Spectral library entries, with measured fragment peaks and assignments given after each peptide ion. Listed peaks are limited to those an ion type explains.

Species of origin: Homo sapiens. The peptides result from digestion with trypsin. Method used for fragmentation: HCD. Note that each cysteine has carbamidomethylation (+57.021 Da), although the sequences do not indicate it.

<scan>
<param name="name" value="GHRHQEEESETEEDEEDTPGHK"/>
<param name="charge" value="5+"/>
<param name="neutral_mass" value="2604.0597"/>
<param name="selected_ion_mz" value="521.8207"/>
<peak_list>
  <pt mz="102.056" intensity="92" ion="imm. E"/>
  <pt mz="110.072" intensity="41" ion="imm. H"/>
  <pt mz="129.103" intensity="27" ion="y1-H2O"/>
  <pt mz="130.087" intensity="25" ion="y1-NH3"/>
  <pt mz="147.113" intensity="32" ion="y1"/>
  <pt mz="195.090" intensity="14" ion="b2"/>
  <pt mz="199.072" intensity="20" ion="int ES-H2O"/>
  <pt mz="203.104" intensity="18" ion="int ET-CO"/>
  <pt mz="213.087" intensity="16" ion="int ET-H2O"/>
  <pt mz="217.082" intensity="37" ion="int ES"/>
  <pt mz="219.627" intensity="20" ion="y4(2+)"/>
  <pt mz="227.067" intensity="16" ion="int ED-H2O"/>
  <pt mz="231.098" intensity="27" ion="int ET"/>
  <pt mz="241.082" intensity="25" ion="int EE-H2O"/>
  <pt mz="245.077" intensity="37" ion="int ED"/>
  <pt mz="259.093" intensity="17" ion="int EE"/>
  <pt mz="284.173" intensity="21" ion="y2"/>
  <pt mz="292.141" intensity="14" ion="b7(3+)"/>
  <pt mz="341.195" intensity="15" ion="y3"/>
  <pt mz="373.178" intensity="18" ion="b6(2+)"/>
  <pt mz="383.179" intensity="8" ion="y7-H2O(2+)"/>
  <pt mz="437.703" intensity="26" ion="b7(2+)"/>
  <pt mz="438.248" intensity="100" ion="y4"/>
  <pt mz="447.701" intensity="15" ion="y8-H2O(2+)"/>
  <pt mz="502.221" intensity="94" ion="b8(2+)"/>
  <pt mz="505.217" intensity="7" ion="y9-H2O(2+)"/>
  <pt mz="514.221" intensity="21" ion="y9(2+)"/>
  <pt mz="536.733" intensity="85" ion="b9-H2O(2+)"/>
  <pt mz="539.295" intensity="26" ion="y5"/>
  <pt mz="545.736" intensity="67" ion="b9(2+)"/>
  <pt mz="569.736" intensity="34" ion="y10-H2O(2+)"/>
  <pt mz="578.742" intensity="17" ion="y10(2+)"/>
  <pt mz="601.253" intensity="41" ion="b10-H2O(2+)"/>
  <pt mz="610.257" intensity="61" ion="b10(2+)"/>
  <pt mz="634.262" intensity="19" ion="y11-H2O(2+)"/>
  <pt mz="636.319" intensity="12" ion="y6-H2O"/>
  <pt mz="643.271" intensity="15" ion="y11(2+)"/>
  <pt mz="651.775" intensity="55" ion="b11-H2O(2+)"/>
  <pt mz="654.326" intensity="26" ion="y6"/>
  <pt mz="660.780" intensity="15" ion="b11(2+)"/>
  <pt mz="693.784" intensity="17" ion="y12(2+)"/>
  <pt mz="716.295" intensity="17" ion="b12-H2O(2+)"/>
  <pt mz="783.350" intensity="25" ion="y7"/>
  <pt mz="838.330" intensity="8" ion="b14-H2O(2+)"/>
  <pt mz="838.832" intensity="15" ion="b14-NH3(2+)"/>
  <pt mz="1003.444" intensity="10" ion="b8"/>
</peak_list>
</scan>
Confidence: 0.99

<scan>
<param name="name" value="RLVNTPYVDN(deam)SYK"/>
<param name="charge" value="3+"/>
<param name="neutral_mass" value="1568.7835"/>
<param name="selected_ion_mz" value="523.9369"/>
<peak_list>
  <pt mz="129.102" intensity="80" ion="y1-H2O"/>
  <pt mz="130.087" intensity="47" ion="y1-NH3"/>
  <pt mz="136.076" intensity="76" ion="imm. Y"/>
  <pt mz="147.113" intensity="90" ion="y1"/>
  <pt mz="233.129" intensity="50" ion="int PY-CO"/>
  <pt mz="261.123" intensity="25" ion="int PY"/>
  <pt mz="270.192" intensity="20" ion="b2"/>
  <pt mz="283.674" intensity="16" ion="b5-H2O(2+)"/>
  <pt mz="310.176" intensity="36" ion="y2"/>
  <pt mz="332.201" intensity="11" ion="b6-H2O(2+)"/>
  <pt mz="341.266" intensity="15" ion="a3"/>
  <pt mz="369.261" intensity="44" ion="b3"/>
  <pt mz="397.208" intensity="59" ion="y3"/>
  <pt mz="455.308" intensity="10" ion="a4"/>
  <pt mz="483.304" intensity="97" ion="b4"/>
  <pt mz="493.727" intensity="26" ion="y8(2+)"/>
  <pt mz="512.236" intensity="65" ion="y4"/>
  <pt mz="556.357" intensity="55" ion="a5"/>
  <pt mz="566.341" intensity="43" ion="b5-H2O"/>
  <pt mz="584.352" intensity="100" ion="b5"/>
  <pt mz="627.262" intensity="59" ion="y5"/>
  <pt mz="726.328" intensity="68" ion="y6"/>
  <pt mz="816.475" intensity="16" ion="a7"/>
  <pt mz="844.470" intensity="21" ion="b7"/>
  <pt mz="889.394" intensity="37" ion="y7"/>
  <pt mz="986.448" intensity="19" ion="y8"/>
</peak_list>
</scan>
Confidence: 0.99

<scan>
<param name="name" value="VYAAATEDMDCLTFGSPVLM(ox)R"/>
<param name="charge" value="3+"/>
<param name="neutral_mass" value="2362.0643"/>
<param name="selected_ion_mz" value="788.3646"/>
<peak_list>
  <pt mz="169.133" intensity="11" ion="int PV-CO"/>
  <pt mz="175.120" intensity="20" ion="y1"/>
  <pt mz="185.092" intensity="6" ion="int SP"/>
  <pt mz="197.128" intensity="12" ion="int PV"/>
  <pt mz="205.097" intensity="13" ion="int FG"/>
  <pt mz="207.113" intensity="7" ion="int YA-CO"/>
  <pt mz="214.119" intensity="8" ion="int AAA"/>
  <pt mz="215.138" intensity="9" ion="int LT"/>
  <pt mz="221.128" intensity="26" ion="int TF-CO"/>
  <pt mz="231.096" intensity="6" ion="int TE"/>
  <pt mz="235.106" intensity="11" ion="int YA"/>
  <pt mz="235.144" intensity="74" ion="a2"/>
  <pt mz="247.074" intensity="9" ion="int DM"/>
  <pt mz="249.124" intensity="12" ion="int TF"/>
  <pt mz="263.139" intensity="68" ion="b2"/>
  <pt mz="276.063" intensity="7" ion="int DC"/>
  <pt mz="292.129" intensity="6" ion="int FGS"/>
  <pt mz="306.145" intensity="23" ion="int YAA"/>
  <pt mz="322.153" intensity="9" ion="y2"/>
  <pt mz="334.177" intensity="47" ion="b3"/>
  <pt mz="346.125" intensity="8" ion="int TED"/>
  <pt mz="357.159" intensity="13" ion="int CLT-H2O"/>
  <pt mz="371.240" intensity="12" ion="y3-CH4SO"/>
  <pt mz="375.169" intensity="7" ion="int CLT"/>
  <pt mz="405.215" intensity="16" ion="b4"/>
  <pt mz="435.240" intensity="13" ion="y3"/>
  <pt mz="448.257" intensity="11" ion="a5"/>
  <pt mz="476.250" intensity="17" ion="b5"/>
  <pt mz="559.285" intensity="9" ion="b6-H2O"/>
  <pt mz="567.363" intensity="52" ion="y5-CH4SO"/>
  <pt mz="577.299" intensity="6" ion="b6"/>
  <pt mz="631.361" intensity="57" ion="y5"/>
  <pt mz="654.396" intensity="22" ion="y6-CH4SO"/>
  <pt mz="688.327" intensity="10" ion="b7-H2O"/>
  <pt mz="711.416" intensity="93" ion="y7-CH4SO"/>
  <pt mz="718.391" intensity="25" ion="y6"/>
  <pt mz="757.395" intensity="7" ion="y7-H2O"/>
  <pt mz="775.414" intensity="100" ion="y7"/>
  <pt mz="821.372" intensity="16" ion="b8"/>
  <pt mz="858.485" intensity="59" ion="y8-CH4SO"/>
  <pt mz="922.483" intensity="52" ion="y8"/>
  <pt mz="952.397" intensity="7" ion="b9"/>
  <pt mz="959.533" intensity="52" ion="y9-CH4SO"/>
  <pt mz="1023.535" intensity="39" ion="y9"/>
  <pt mz="1067.439" intensity="11" ion="b10"/>
</peak_list>
</scan>
Confidence: 0.99